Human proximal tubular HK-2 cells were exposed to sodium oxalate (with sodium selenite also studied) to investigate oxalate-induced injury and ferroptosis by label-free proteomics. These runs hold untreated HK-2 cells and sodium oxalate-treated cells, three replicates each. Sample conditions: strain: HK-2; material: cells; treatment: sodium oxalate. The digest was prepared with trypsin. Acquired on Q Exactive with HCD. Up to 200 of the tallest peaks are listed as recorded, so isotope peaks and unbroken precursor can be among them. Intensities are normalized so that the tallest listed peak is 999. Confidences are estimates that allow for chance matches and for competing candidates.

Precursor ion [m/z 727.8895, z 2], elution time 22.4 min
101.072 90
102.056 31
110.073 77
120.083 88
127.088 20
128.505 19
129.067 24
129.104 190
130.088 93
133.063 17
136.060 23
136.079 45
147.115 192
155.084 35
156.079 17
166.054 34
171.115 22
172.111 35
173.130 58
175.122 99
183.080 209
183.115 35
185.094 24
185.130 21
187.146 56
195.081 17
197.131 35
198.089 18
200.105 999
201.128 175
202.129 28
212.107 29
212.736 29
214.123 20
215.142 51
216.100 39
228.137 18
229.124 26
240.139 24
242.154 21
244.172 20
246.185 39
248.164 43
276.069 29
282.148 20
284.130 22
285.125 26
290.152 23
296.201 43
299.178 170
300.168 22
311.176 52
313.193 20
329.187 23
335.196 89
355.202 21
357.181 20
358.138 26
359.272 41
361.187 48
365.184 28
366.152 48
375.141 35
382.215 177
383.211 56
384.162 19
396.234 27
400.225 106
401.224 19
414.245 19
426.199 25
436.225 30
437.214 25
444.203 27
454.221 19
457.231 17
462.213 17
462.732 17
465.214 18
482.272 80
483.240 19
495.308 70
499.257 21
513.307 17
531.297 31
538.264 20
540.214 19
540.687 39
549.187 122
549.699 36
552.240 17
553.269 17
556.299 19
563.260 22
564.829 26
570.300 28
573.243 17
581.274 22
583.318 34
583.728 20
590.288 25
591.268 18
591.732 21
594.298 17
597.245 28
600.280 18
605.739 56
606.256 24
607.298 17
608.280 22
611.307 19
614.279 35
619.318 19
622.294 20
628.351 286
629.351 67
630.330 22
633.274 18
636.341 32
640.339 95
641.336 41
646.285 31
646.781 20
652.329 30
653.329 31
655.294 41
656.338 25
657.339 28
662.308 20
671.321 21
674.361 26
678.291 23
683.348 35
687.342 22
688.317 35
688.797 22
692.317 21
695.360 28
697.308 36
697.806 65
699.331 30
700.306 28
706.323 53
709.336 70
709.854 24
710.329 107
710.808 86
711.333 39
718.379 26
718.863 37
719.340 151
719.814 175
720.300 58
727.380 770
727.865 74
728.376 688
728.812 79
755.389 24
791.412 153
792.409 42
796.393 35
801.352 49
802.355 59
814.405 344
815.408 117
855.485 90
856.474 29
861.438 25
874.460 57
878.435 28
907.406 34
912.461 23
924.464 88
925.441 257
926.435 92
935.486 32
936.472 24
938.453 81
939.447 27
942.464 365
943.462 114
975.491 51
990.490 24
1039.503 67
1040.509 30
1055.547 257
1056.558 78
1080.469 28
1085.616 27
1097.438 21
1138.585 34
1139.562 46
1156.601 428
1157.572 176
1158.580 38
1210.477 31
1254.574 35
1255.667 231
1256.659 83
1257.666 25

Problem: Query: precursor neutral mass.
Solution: Take the m/z, subtract 1.00728, multiply what remains by 2, and you get 1453.764 Da.

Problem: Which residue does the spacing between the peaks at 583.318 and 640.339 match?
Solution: The interval measures 57.021 and matches glycine (G), residue mass 57.021.

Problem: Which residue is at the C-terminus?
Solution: K, lysine.

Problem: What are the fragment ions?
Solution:
mz,ion
147.115,y1 +K
248.164,y2 +T
335.196,y3 +S
482.272,y4 +F
583.318,y5 +T
640.339,y6 +G
814.405,y8 +SS
942.464,y9 +Q
1055.547,y10 +I
1156.601,y11 +T
1255.667,y12 +V
200.105,b2 +AQ
299.178,b3 +V
400.225,b4 +T
513.307,b5 +I
129.104,y1-18
130.088,y1-17
796.393,y8-18
925.441,y9-17
462.732,y9-18^2+
1138.585,y11-18
1139.562,y11-17
183.080,b2-17
282.148,b3-17
382.215,b4-18
172.111,a2
187.146,internal-TI-28
197.131,internal-TI-18
198.089,internal-QS-18
215.142,internal-TI
216.100,internal-QS
228.137,internal-QV
242.154,internal-IQ
311.176,internal-QVT-18
329.187,internal-QVT
101.072,immonium Q
120.083,immonium F
815.408,y8 M+1
943.462,y9 M+1
1056.558,y10 M+1

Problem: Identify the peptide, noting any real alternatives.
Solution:
#1 AQVTIQSSGTFSTK (prob. 0.99)

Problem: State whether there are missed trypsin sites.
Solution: None present.